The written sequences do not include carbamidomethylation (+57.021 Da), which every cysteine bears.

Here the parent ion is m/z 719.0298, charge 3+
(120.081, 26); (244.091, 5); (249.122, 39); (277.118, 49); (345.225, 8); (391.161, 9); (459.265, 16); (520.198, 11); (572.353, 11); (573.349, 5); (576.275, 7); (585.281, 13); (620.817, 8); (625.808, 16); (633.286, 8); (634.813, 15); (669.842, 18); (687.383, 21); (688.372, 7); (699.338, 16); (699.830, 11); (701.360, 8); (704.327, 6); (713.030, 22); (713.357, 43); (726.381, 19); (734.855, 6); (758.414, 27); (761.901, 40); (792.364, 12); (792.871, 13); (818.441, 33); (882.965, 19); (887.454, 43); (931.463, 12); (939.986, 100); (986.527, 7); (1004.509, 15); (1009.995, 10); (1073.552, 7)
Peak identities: [(120.08, "immonium F"), (244.09, "internal EN"), (249.12, "a2"), (277.12, "b2"), (345.23, "y3"), (391.16, "b3"), (459.27, "y4"), (520.20, "b4"), (572.35, "y5"), (576.28, "b10-H2O++"), (585.28, "b10++"), (625.81, "b11-H2O++"), (633.29, "b5"), (634.81, "b11++"), (669.84, "y12++"), (687.38, "y6"), (699.34, "b12++"), (704.33, "b6"), (713.03, "precursor-H2O+++"), (713.36, "precursor-NH3+++"), (726.38, "y13++"), (734.86, "b13++"), (758.41, "y7"), (761.90, "y14++"), (792.36, "b14++"), (792.87, "b14++ 13C"), (818.44, "y15++"), (882.97, "y16++"), (887.45, "y8"), (931.46, "y17-NH3++"), (939.99, "y17++"), (986.53, "y9"), (1004.51, "y18++"), (1073.55, "y10")]
Best match: FENELALHQSVEADINGLR
Estimated probability: 99%
Modified residues: none; Elemental formula: C93H147N27O32; Precursor error: -1.4 ppm; Explained intensity: 94%; Bond coverage: 15 of 18; Neutral mass: 2154.068 Da

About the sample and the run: The sample: run type: standard. These are HCD spectra. Source: synthetic peptides.